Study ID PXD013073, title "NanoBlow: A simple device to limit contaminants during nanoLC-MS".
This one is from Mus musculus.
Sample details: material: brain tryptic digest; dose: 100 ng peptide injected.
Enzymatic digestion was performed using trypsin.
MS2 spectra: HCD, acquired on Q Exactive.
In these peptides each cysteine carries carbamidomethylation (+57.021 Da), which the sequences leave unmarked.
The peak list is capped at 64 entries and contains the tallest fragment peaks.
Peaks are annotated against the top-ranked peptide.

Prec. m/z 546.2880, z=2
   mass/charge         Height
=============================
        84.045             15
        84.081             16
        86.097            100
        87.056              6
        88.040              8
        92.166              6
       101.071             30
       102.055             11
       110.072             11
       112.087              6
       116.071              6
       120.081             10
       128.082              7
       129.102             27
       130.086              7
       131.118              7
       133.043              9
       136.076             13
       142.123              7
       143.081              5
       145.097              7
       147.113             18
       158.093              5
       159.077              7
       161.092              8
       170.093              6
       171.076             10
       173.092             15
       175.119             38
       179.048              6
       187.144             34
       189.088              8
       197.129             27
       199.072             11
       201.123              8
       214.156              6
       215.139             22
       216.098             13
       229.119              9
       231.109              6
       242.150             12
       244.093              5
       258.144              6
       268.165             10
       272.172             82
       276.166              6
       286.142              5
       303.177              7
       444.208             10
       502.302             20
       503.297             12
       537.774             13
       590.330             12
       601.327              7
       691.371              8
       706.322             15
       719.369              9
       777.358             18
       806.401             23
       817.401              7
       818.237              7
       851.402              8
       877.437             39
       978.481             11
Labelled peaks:
175.12 → y1 +R
303.18 → y2 +Q
503.30 → y4 +SL
590.33 → y5 +S
719.37 → y6 +E
806.40 → y7 +S
877.44 → y8 +A
978.48 → y9 +T
215.14 → b2 +LT
158.09 → y1-NH3
197.13 → b2-H2O
268.17 → b3-H2O
187.14 → a2
537.77 → prec-NH3²⁺
84.05 → imm. E-H2O
86.10 → imm. L/I
101.07 → imm. Q
102.06 → imm. E
112.09 → imm. R-NH3
Peptide call: LTASESSLQR
Certainty: 99%
Mods: none; Theoretical neutral mass: 1090.5619 Da; Matched intensity: 46%; Backbone bonds with an ion: 8 of 9; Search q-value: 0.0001; Organism: Mus musculus; Measured neutral mass: 1090.561 Da